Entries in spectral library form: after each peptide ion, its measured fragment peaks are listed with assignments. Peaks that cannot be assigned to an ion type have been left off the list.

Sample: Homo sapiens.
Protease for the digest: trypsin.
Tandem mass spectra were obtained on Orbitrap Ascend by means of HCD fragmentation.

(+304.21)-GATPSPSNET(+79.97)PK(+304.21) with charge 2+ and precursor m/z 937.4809
305.214 ... 0.049 = intact tag; 362.235 ... 0.057 = b1
405.277 ... 0.027 = a2; 433.272 ... 0.128 = b2
451.319 ... 0.051 = y1; 506.325 ... 0.044 = a3
516.309 ... 0.029 = b3-H2O; 529.791 ... 0.016 = y7-H3PO4^2+
534.320 ... 0.303 = b3; 548.372 ... 0.716 = y2
621.836 ... 0.021 = y9-H3PO4^2+; 631.409 ... 0.080 = y3-H3PO4
690.410 ... 0.032 = a5; 700.394 ... 0.022 = b5-H2O
711.374 ... 0.015 = y3-H2O; 718.404 ... 0.158 = b5
760.452 ... 0.026 = y4-H3PO4; 874.493 ... 0.028 = y5-H3PO4
888.491 ... 1.000 = precursor-H3PO4^2+; 902.488 ... 0.026 = b7
928.475 ... 0.079 = precursor-H2O^2+; 1016.531 ... 0.059 = b8
1058.578 ... 0.116 = y7-H3PO4; 1145.574 ... 0.076 = b9
1156.553 ... 0.034 = y7; 1228.611 ... 0.429 = b10-H3PO4
1242.663 ... 0.158 = y9-H3PO4; 1340.641 ... 0.054 = y9
1343.706 ... 0.030 = y10-H3PO4
Confidence: confident

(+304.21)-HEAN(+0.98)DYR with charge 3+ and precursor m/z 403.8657
136.075 ... 0.170 = imm(Y); 158.092 ... 0.081 = y1-NH3
175.119 ... 0.209 = y1; 203.066 ... 0.012 = internal N(+0.98)D-CO
221.640 ... 0.340 = b1^2+; 231.061 ... 0.022 = internal N(+0.98)D
286.161 ... 0.156 = b2^2+; 302.098 ... 0.017 = internal AN(+0.98)D
305.214 ... 0.173 = intact tag; 321.155 ... 0.100 = y2-NH3
321.680 ... 0.045 = b3^2+; 338.182 ... 1.000 = y2
379.193 ... 0.022 = b4^2+; 414.278 ... 0.180 = a1
436.182 ... 0.016 = y3-NH3; 436.706 ... 0.022 = b5^2+
442.272 ... 0.423 = b1; 453.209 ... 0.166 = y3
551.209 ... 0.035 = y4-NH3; 568.235 ... 0.178 = y4
571.314 ... 0.031 = b2; 622.246 ... 0.016 = y5-NH3
639.272 ... 0.148 = y5; 750.304 ... 0.025 = y6-H2O
768.314 ... 0.072 = y6
Confidence: confident

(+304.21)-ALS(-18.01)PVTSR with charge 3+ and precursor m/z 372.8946
139.086 ... 0.057 = internal S(-18.01)P-CO; 157.108 ... 0.021 = y1-H2O
158.092 ... 0.219 = y1-NH3; 161.092 ... 0.066 = internal TS-CO
167.081 ... 0.384 = internal S(-18.01)P; 175.119 ... 0.518 = y1
189.087 ... 0.066 = internal TS; 245.124 ... 0.197 = y2-NH3
262.151 ... 0.169 = y2; 266.150 ... 0.023 = internal S(-18.01)PV
305.214 ... 0.171 = intact tag; 345.188 ... 0.074 = y3-H2O
346.172 ... 0.110 = y3-NH3; 348.256 ... 0.307 = a1
363.198 ... 0.795 = y3; 376.251 ... 1.000 = b1
444.256 ... 0.073 = y4-H2O; 445.239 ... 0.026 = y4-NH3
461.341 ... 0.023 = a2; 462.266 ... 0.591 = y4
489.335 ... 0.049 = b2; 530.362 ... 0.119 = a3
558.357 ... 0.029 = b3; 559.320 ... 0.030 = y5
741.424 ... 0.092 = y7
Confidence: fairly confident